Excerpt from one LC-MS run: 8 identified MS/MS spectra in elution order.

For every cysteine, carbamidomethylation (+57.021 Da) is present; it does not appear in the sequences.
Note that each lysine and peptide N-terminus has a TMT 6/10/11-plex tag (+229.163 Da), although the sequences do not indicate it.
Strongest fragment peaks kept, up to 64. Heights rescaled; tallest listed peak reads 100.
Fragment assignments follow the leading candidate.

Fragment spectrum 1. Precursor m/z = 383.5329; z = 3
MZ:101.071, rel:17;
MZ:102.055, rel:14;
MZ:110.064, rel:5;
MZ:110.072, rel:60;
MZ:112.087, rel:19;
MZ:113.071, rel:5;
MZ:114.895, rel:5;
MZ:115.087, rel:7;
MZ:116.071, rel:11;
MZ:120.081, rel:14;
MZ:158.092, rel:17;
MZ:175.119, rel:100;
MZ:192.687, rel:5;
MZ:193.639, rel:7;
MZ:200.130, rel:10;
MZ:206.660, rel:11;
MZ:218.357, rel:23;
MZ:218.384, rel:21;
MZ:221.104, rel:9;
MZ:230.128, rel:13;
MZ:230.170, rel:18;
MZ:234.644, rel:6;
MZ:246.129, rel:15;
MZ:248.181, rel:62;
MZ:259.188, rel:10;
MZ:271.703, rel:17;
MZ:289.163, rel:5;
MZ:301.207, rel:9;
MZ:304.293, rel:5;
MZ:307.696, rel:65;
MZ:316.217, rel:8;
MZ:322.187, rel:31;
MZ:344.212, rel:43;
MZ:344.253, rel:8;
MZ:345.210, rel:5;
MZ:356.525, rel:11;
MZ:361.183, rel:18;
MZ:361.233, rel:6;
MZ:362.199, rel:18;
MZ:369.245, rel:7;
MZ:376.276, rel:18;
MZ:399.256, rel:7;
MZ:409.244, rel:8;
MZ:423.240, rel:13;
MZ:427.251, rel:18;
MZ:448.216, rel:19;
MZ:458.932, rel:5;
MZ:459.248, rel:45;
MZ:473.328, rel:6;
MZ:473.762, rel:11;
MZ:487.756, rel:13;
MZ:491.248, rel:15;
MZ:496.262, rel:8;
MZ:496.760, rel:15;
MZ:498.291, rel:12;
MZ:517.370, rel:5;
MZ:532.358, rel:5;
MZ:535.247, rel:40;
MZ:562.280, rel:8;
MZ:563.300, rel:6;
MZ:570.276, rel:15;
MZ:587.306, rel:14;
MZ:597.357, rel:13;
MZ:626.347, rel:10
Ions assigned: 101.071 -> imm. Q, 110.072 -> imm. H, 112.087 -> imm. R-17, 120.081 -> imm. F, 158.092 -> y1-17, 175.119 -> y1, 230.128 -> y3(2+), 230.170 -> whole tag, 316.217 -> a1, 322.187 -> y2, 344.212 -> b1, 362.199 -> prec-64(3+), 427.251 -> b2-64, 459.248 -> y3, 491.248 -> b2, 498.291 -> b3-64, 562.280 -> b3, 570.276 -> y4-17, 587.306 -> y4, 626.347 -> b4-64
Best match: NM[Oxidation]AQHFR
Probability correct: 99%
Explained intensity: 46% | Cleavages seen: 6 of 6

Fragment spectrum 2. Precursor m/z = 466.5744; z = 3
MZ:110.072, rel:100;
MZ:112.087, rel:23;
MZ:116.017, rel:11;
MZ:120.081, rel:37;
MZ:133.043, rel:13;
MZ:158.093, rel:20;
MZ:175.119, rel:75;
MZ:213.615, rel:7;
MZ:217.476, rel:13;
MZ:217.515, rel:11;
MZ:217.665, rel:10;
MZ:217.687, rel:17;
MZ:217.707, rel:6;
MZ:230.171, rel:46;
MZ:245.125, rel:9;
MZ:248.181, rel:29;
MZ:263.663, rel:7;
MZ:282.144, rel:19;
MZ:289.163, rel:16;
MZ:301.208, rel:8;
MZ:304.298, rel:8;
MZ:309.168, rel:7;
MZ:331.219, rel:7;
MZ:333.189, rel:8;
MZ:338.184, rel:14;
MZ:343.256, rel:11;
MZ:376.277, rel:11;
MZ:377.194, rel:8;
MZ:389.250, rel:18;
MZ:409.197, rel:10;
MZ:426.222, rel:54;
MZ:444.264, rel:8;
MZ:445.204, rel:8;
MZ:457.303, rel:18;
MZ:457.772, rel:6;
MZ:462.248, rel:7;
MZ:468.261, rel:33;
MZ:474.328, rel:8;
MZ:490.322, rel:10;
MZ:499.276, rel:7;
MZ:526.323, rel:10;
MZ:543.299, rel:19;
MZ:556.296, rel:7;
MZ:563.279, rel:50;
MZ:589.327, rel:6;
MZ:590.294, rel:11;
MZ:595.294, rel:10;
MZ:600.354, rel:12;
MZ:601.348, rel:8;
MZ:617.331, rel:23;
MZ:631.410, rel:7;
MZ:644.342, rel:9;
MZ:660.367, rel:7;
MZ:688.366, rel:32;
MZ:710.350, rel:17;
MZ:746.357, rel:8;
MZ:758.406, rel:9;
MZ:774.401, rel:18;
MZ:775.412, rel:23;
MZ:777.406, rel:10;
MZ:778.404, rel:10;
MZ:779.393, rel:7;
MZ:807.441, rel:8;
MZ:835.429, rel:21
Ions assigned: 110.072 -> imm. H, 112.087 -> imm. R-17, 120.081 -> imm. F, 133.043 -> imm. C(cam), 158.093 -> y1-17, 175.119 -> y1, 213.615 -> y3(2+), 230.171 -> whole tag, 282.144 -> y4(2+), 289.163 -> y2, 343.256 -> b1, 409.197 -> y3-17, 426.222 -> y3, 563.279 -> y4, 617.331 -> b3, 660.367 -> a4, 688.366 -> b4, 710.350 -> y5, 807.441 -> a5, 835.429 -> b5
Best match: LNCAFHHNR
Probability correct: 99%
Explained intensity: 55% | Cleavages seen: 7 of 8

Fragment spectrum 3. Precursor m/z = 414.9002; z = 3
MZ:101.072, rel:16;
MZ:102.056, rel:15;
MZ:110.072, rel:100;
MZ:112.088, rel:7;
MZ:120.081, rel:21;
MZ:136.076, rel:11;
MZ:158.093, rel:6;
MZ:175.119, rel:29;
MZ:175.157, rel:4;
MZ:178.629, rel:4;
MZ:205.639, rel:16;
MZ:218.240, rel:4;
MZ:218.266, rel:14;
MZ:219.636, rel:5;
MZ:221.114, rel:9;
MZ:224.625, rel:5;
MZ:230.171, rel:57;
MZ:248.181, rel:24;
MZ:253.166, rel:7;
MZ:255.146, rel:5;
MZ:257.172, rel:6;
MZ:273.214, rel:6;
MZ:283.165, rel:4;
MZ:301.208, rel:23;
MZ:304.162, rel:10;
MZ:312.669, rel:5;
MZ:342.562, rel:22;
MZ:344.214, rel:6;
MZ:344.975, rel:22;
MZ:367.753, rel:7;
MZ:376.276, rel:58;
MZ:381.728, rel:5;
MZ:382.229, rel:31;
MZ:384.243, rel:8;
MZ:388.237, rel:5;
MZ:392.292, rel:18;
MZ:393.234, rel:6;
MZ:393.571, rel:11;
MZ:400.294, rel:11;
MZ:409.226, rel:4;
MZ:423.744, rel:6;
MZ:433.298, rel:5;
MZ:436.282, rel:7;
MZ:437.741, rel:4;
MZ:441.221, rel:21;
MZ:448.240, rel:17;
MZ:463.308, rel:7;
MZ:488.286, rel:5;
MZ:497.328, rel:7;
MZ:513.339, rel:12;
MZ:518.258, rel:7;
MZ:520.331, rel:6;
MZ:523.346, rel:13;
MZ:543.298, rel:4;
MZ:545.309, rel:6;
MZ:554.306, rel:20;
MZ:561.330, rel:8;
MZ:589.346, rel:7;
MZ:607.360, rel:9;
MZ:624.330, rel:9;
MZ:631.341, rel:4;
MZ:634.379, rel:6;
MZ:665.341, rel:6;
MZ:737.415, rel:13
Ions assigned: 101.072 -> imm. Q, 102.056 -> imm. E, 110.072 -> imm. H, 112.088 -> imm. R-17, 158.093 -> y1-17, 175.119 -> y1, 221.114 -> y3(2+), 230.171 -> whole tag, 273.214 -> a1, 301.208 -> b1, 304.162 -> y2, 384.243 -> b2-64, 409.226 -> prec-17(3+), 441.221 -> y3, 448.240 -> b2, 497.328 -> b3-64, 554.306 -> y4, 561.330 -> b3, 665.341 -> y5-17
Best match: AM[Oxidation]LQLHER
Probability correct: 99%
Explained intensity: 44% | Cleavages seen: 7 of 7

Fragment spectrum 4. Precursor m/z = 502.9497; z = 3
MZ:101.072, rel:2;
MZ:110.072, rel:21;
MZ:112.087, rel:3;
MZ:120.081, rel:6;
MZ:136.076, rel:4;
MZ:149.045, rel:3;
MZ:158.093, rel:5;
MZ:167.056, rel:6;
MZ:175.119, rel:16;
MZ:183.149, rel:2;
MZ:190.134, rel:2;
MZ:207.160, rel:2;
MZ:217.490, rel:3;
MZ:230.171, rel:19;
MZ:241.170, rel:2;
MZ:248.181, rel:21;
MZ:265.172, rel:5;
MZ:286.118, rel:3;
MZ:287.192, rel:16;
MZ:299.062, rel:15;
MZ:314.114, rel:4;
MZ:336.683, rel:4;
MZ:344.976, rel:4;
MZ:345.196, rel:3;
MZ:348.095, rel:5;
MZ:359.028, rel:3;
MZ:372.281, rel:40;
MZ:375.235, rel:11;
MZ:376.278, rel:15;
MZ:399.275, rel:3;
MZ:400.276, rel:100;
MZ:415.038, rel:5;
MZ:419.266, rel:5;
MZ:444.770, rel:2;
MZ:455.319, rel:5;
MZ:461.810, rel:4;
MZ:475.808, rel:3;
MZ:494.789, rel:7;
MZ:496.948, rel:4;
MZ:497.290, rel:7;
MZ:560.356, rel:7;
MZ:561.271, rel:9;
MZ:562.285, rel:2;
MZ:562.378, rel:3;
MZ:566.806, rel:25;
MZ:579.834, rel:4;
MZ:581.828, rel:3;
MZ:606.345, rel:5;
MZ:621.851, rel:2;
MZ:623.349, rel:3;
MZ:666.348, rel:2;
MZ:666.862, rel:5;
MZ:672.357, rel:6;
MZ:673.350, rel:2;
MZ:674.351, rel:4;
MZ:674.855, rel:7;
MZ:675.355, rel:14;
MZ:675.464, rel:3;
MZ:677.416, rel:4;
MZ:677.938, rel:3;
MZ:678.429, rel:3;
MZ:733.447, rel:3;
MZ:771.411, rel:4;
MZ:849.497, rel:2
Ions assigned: 112.087 -> imm. R-17, 158.093 -> y1-17, 175.119 -> y1, 230.171 -> whole tag, 345.196 -> b1, 375.235 -> y3, 444.770 -> b3(2+), 496.948 -> prec-18(3+), 566.806 -> b5(2+), 581.828 -> y7(2+), 623.349 -> b6(2+), 666.862 -> b7(2+)
Best match: DKWEDLSR
Probability correct: 90%
Explained intensity: 19% | Cleavages seen: 5 of 7

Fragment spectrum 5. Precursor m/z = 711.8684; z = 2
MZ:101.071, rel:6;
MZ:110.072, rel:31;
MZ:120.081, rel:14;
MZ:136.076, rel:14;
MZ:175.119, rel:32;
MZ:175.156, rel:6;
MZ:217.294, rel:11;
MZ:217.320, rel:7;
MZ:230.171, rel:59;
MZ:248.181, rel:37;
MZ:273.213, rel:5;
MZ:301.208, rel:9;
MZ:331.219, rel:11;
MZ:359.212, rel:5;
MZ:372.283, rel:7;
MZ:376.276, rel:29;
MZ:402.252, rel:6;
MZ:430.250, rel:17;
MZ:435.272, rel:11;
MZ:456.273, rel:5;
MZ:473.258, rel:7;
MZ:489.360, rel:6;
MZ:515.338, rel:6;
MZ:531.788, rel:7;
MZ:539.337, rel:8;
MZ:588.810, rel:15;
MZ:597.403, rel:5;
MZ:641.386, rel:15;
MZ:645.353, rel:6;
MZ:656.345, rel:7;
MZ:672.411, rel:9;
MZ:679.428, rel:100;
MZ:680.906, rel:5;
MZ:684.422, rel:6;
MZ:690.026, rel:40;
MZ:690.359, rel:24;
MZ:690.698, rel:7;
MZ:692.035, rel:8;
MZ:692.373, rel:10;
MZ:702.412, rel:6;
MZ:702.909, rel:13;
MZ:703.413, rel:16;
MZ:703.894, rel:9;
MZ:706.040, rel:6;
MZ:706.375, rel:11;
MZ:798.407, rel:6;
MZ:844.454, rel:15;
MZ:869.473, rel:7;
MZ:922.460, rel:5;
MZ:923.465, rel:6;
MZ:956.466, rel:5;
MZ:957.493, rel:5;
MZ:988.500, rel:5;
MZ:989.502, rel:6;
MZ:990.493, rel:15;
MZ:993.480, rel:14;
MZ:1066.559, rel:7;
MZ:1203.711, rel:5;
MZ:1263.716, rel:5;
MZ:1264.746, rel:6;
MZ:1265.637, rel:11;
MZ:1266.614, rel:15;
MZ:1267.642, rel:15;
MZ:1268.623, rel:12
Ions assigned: 120.081 -> imm. F, 175.119 -> y1, 230.171 -> whole tag, 273.213 -> a1, 301.208 -> b1, 402.252 -> a2, 430.250 -> b2, 656.345 -> b4, 993.480 -> y8
Best match: AEPEVNMFTR
Probability correct: 90%
Explained intensity: 20% | Cleavages seen: 4 of 9

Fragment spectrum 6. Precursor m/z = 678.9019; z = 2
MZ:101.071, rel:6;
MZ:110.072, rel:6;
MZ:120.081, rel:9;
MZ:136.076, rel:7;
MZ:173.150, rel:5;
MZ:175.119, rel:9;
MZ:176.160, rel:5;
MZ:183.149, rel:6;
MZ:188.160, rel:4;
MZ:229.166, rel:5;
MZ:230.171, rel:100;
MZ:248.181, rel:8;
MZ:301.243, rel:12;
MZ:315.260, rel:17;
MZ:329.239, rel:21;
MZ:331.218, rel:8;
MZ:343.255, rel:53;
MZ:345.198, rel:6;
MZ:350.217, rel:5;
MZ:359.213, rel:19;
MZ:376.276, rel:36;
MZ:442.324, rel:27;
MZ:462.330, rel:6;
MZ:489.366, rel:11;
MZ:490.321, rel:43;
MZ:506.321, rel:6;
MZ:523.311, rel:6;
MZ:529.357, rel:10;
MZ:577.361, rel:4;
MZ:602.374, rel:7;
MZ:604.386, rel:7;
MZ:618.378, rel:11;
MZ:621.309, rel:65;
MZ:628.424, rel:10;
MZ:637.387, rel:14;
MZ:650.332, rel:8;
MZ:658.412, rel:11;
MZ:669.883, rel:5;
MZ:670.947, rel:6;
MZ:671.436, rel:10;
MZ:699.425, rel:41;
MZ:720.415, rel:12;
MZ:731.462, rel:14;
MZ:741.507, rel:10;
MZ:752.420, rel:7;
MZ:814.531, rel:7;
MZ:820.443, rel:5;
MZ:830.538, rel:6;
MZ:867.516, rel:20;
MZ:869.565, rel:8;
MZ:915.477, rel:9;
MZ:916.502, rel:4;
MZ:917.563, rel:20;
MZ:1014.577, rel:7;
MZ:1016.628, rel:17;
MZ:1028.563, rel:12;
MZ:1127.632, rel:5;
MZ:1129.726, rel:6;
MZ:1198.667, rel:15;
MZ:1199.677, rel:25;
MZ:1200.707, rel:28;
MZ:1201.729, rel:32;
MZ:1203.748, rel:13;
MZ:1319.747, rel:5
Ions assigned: 120.081 -> imm. F, 136.076 -> imm. Y, 230.171 -> whole tag, 301.243 -> a1, 329.239 -> b1, 376.276 -> y1, 442.324 -> b2, 490.321 -> y2, 637.387 -> y3, 720.415 -> b4, 752.420 -> y4, 915.477 -> y5, 1028.563 -> y6
Best match: VLYDFNK
Probability correct: 99%
Explained intensity: 33% | Cleavages seen: 6 of 6
Another precursor seems to contribute: LFPAPPEK, charge 2, m/z 678.92; its peaks: 602.374 -> y3, 658.412 -> b4, 699.425 -> y4, 867.516 -> y6, 1014.577 -> y7

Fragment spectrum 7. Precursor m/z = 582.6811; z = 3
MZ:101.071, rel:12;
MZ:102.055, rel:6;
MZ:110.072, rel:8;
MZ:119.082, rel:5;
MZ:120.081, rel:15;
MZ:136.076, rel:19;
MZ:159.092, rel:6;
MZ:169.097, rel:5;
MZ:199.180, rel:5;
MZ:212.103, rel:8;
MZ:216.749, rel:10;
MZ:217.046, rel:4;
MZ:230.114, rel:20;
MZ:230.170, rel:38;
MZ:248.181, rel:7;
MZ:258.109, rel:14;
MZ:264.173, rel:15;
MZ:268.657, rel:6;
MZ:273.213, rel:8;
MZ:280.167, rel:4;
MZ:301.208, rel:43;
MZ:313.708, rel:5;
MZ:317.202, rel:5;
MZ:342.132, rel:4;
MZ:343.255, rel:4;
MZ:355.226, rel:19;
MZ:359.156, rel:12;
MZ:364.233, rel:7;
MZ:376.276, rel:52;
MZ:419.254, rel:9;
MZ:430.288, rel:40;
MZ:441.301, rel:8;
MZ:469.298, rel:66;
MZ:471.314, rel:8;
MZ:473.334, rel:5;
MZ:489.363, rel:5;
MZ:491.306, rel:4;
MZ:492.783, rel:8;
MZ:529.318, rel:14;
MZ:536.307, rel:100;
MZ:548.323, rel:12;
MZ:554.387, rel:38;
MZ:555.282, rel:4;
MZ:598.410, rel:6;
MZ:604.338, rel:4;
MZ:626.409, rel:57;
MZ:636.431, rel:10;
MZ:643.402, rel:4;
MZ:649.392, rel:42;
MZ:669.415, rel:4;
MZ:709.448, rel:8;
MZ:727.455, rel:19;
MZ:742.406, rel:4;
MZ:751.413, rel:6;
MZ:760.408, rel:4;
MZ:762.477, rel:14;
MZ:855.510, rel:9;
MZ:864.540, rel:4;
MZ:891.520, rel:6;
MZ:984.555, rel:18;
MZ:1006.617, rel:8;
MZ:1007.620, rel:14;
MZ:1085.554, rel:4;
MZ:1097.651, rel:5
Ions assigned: 101.071 -> imm. Q, 102.055 -> imm. E, 212.103 -> int(TQ-18), 230.114 -> int(TQ), 230.170 -> whole tag, 258.109 -> int(QE), 268.657 -> y2(2+), 317.202 -> b1, 359.156 -> int(TQE), 376.276 -> y1, 430.288 -> b2, 536.307 -> y2, 598.410 -> a4, 626.409 -> b4, 649.392 -> y3, 709.448 -> b5-18, 727.455 -> b5, 762.477 -> y4, 855.510 -> b6, 891.520 -> y5, 984.555 -> b7, 1097.651 -> b8
Best match: SIPVTQELICK
Probability correct: 99%
Explained intensity: 53% | Cleavages seen: 9 of 10

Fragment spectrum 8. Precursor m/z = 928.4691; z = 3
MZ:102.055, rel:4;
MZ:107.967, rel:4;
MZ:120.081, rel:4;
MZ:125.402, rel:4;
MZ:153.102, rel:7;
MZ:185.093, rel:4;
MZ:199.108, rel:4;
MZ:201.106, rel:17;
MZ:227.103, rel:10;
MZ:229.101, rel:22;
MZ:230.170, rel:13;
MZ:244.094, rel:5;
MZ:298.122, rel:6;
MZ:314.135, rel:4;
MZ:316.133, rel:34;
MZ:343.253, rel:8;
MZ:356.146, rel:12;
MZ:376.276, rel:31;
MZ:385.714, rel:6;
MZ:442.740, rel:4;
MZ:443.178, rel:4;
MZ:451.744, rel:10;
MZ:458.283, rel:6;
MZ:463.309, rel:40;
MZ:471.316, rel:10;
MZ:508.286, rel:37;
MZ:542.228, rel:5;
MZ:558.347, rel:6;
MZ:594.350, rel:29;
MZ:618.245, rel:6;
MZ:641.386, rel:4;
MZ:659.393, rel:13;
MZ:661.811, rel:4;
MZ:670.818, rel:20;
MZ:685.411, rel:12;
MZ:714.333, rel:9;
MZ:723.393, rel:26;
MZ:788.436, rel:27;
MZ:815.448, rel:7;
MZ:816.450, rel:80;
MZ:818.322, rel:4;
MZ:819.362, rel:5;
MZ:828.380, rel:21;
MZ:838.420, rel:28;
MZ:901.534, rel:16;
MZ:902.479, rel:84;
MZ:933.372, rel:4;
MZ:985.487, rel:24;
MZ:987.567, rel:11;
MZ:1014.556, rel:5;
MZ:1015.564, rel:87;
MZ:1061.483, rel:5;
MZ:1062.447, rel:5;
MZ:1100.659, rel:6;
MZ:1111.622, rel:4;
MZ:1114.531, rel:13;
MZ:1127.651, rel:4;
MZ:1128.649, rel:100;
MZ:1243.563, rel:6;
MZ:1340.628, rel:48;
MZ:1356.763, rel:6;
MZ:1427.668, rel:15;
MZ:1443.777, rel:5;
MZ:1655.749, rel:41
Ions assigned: 102.055 -> imm. E, 120.081 -> imm. F, 185.093 -> int(SP), 199.108 -> int(PE-28), 201.106 -> int(PM-28), 227.103 -> int(PE), 229.101 -> int(PM), 230.170 -> whole tag, 244.094 -> int(EN), 298.122 -> int(PMS-18), 314.135 -> int(SPE), 316.133 -> int(PMS), 343.253 -> b1, 356.146 -> int(PEE), 376.276 -> y1, 443.178 -> int(SPEE), 463.309 -> y2, 471.316 -> b2, 542.228 -> int(PMSPE), 558.347 -> b3, 594.350 -> y3, 618.245 -> int(PEEFD), 641.386 -> b4-18, 659.393 -> b4, 661.811 -> y9-18(2+), 670.818 -> y9(2+), 714.333 -> y10(2+), 723.393 -> y4, 788.436 -> b5, 828.380 -> y12(2+), 838.420 -> y5, 902.479 -> b6, 985.487 -> y6, 987.567 -> a7, 1015.564 -> b7, 1100.659 -> a8, 1111.622 -> b8-17, 1114.531 -> y7, 1128.649 -> b8, 1243.563 -> y8, 1340.628 -> y9, 1427.668 -> y10, 1443.777 -> b11, 1655.749 -> y12
Best match: LQSTENLLPMSPEEFDEMSK
Probability correct: 99%
Explained intensity: 79% | Cleavages seen: 18 of 19

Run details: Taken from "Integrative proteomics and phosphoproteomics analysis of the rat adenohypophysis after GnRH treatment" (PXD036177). Organism(s): Rattus norvegicus. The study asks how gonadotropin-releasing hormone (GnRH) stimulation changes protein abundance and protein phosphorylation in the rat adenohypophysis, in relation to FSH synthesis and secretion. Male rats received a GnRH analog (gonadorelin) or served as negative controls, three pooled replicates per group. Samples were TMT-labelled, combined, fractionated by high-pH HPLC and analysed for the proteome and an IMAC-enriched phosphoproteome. Experimental condition: material: adenohypophysis; multiplexed conditions: negative control and GnRH (gonadorelin) treated. Proteins were cut into peptides with trypsin. MS2 spectra: HCD, acquired on Q Exactive HF.